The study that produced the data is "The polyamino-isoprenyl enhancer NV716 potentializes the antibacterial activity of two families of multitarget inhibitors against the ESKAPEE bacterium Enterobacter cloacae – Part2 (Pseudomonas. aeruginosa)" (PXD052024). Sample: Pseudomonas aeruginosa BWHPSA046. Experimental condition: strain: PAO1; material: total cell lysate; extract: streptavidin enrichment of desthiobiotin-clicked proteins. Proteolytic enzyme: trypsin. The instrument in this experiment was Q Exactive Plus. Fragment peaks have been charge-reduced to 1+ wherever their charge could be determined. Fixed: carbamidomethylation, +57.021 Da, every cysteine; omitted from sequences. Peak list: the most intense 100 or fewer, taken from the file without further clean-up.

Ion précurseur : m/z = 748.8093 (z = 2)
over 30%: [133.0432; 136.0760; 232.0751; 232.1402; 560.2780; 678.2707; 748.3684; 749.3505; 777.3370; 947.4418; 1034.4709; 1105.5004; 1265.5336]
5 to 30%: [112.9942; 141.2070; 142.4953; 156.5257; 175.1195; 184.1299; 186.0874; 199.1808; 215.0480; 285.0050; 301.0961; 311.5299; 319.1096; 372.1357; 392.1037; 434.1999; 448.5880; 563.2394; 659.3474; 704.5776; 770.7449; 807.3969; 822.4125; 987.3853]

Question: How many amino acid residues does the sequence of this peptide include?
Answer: Its length is 14 residues.

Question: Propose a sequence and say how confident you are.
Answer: ACCASGLVDESDGR
How sure: firm

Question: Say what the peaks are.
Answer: 175.1195 is y1 +R, 232.1402 is y2 +G, 434.1999 is y4 +SD, 563.2394 is y5 +E, 678.2707 is y6 +D, 777.3370 is y7 +V, 947.4418 is y9 +GL, 1034.4709 is y10 +S, 1105.5004 is y11 +A, 1265.5336 is y12 +C, 232.0751 is b2 +AC, 392.1037 is b3 +C, 301.0961 is int. CAS-H2O, 319.1096 is int. CAS, 133.0432 is Imm-C(cam)